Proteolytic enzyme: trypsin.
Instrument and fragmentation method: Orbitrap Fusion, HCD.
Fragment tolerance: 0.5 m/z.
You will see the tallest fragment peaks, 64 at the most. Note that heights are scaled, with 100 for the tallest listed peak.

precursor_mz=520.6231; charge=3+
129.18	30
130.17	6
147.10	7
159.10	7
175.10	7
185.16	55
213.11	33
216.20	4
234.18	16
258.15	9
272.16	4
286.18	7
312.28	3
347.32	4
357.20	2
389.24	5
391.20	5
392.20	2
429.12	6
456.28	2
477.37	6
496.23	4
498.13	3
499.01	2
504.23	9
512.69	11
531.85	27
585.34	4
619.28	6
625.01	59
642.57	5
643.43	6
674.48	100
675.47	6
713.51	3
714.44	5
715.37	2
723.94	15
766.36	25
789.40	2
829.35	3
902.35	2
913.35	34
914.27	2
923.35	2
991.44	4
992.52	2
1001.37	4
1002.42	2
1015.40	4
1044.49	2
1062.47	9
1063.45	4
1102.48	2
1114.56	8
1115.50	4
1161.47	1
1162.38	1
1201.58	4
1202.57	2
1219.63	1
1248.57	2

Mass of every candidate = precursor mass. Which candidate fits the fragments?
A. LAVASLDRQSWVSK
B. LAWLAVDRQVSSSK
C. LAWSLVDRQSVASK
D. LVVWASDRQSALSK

D, that is, LVVWASDRQSALSK.

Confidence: confident
Assigned peaks: 147.10 y1, 234.18 y2, 347.32 y3, 789.40 y7, 991.44 y9, 496.23 y9++, 1062.47 y10, 531.85 y10++, 1248.57 y11, 625.01 y11++, 674.48 y12++, 723.94 y13++, 213.11 b2, 312.28 b3, 498.13 b4, 129.18 y1-H2O, 216.20 y2-H2O, 185.16 a2, 1114.56 a10, 159.10 imm(W), 992.52 y9 13C, 1063.45 y10 13C